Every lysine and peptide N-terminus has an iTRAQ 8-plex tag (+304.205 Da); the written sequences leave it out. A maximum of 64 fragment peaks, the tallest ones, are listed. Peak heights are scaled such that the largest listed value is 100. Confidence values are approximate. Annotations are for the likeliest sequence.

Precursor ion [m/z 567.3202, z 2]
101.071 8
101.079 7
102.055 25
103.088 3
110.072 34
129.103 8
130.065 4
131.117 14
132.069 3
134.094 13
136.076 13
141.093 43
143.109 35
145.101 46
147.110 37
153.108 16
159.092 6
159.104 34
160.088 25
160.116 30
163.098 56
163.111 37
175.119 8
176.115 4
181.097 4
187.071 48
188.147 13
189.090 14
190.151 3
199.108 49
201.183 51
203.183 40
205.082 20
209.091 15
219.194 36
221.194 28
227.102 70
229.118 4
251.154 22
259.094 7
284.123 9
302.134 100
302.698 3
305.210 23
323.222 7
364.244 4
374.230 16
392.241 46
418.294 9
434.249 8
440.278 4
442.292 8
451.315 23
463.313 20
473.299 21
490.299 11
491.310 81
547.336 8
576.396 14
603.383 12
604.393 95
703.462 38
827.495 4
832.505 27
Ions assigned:
* 205.082 = y2
* 302.134 = y3
* 392.241 = b1
* 491.310 = b2
* 604.393 = b3
* 703.462 = b4
* 832.505 = b5
* 187.071 = y2-H2O
* 284.123 = y3-H2O
* 473.299 = b2-H2O
* 364.244 = a1
* 463.313 = a2
* 576.396 = a3
* 102.055 = Imm-E
* 305.210 = cleaved tag
Best match: SVIVEPEG
Confidence: firm, 98%
Modifications: only the fixed ones; Mass error: -2.1 ppm; Bonds covered: 6 of 7; Measured neutral mass: 1132.626 Da; Specificity: one end was not made by the enzyme

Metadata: Sample conditions: organism: Mus musculus; strain: C57BL/6; material: circulating small extracellular vesicles from blood; extract: ultracentrifugation-purified small extracellular vesicles, tryptic peptides; diet: control diet and high fat diet samples mixed (iTRAQ). The enzyme used for digestion was trypsin. The spectra were recorded on Q Exactive.